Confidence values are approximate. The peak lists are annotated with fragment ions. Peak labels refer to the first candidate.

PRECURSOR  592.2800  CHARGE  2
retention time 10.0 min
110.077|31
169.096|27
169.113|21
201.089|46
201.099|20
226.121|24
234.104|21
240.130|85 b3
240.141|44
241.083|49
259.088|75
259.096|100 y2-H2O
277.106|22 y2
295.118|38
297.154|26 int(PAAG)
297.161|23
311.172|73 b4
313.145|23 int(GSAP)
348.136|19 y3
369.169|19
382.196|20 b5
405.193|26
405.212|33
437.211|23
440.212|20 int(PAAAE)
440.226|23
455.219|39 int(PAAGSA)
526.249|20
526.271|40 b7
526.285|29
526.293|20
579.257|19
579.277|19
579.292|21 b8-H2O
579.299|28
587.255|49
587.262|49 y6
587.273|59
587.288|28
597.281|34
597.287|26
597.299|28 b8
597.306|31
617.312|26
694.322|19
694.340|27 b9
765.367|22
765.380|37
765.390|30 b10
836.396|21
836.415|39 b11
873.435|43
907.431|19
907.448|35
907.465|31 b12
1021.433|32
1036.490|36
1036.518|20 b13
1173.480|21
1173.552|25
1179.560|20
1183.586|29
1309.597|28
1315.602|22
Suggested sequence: AAPAAGSAPAAAEE, secure, 99%
Matched intensity: 35%; Cleavages seen: 10 of 13; Protein: Large ribosomal subunit protein P2 (RPLP2, P05387); Position in protein: 80-93; Protein's organism: Homo sapiens

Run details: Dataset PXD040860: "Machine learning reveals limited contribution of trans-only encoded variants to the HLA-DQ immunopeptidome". The origin of the sample is Homo sapiens. Sample details: run type: fraction series; strain: IHW09090; material: HLA-homozygous B lymphoblastoid cells; medium: RPMI with 15% fetal bovine serum and sodium pyruvate; extract: HLA-DQ-bound peptides (SPVL3 antibody affinity eluate); fraction: RP-HPLC fraction 14. No protease was added before measurement. Measured on TripleTOF 5600.